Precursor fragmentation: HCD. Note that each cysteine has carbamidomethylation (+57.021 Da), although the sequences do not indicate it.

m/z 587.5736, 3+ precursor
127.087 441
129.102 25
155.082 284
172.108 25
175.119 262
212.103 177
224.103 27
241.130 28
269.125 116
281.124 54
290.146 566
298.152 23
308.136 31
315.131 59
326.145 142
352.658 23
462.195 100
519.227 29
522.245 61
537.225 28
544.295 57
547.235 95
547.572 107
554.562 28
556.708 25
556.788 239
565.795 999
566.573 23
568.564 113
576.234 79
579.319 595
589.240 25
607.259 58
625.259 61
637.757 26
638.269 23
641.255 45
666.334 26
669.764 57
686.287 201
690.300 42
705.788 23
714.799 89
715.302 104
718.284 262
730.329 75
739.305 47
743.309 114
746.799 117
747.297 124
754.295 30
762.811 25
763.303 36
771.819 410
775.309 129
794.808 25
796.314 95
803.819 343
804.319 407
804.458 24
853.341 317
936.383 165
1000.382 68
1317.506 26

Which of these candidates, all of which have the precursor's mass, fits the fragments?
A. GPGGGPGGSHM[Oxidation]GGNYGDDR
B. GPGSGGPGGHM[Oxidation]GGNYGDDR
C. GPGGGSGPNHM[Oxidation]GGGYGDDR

Candidate A. Matching b and y ions: 18 for A, 12 for B and 14 for C.

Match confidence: secure, 99%
Peak annotations: 127.087 = a2, 155.082 = b2, 175.119 = y1, 212.103 = b3, 241.130 = a4, 269.125 = b4, 290.146 = y2, 298.152 = a5, 308.136 = b5-H2O, 326.145 = b5, 462.195 = y4, 519.227 = b8-H2O, 568.564 = y18 3+, 625.259 = y5, 637.757 = y13-CH4SO 2+, 641.255 = y12 2+, 669.764 = y13 2+, 686.287 = y14-CH4SO 2+, 714.799 = y15-CH4SO 2+, 715.302 = y15-CH4SO 2+ isotope, 718.284 = y14 2+, 739.305 = y6, 743.309 = y16-CH4SO 2+, 746.799 = y15 2+, 747.297 = y15 2+ isotope, 771.819 = y17-CH4SO 2+, 775.309 = y16 2+, 794.808 = y17-H2O 2+, 796.314 = y7, 803.819 = y17 2+, 804.319 = y17 2+ isotope, 853.341 = y8, 936.383 = y9-CH4SO, 1000.382 = y9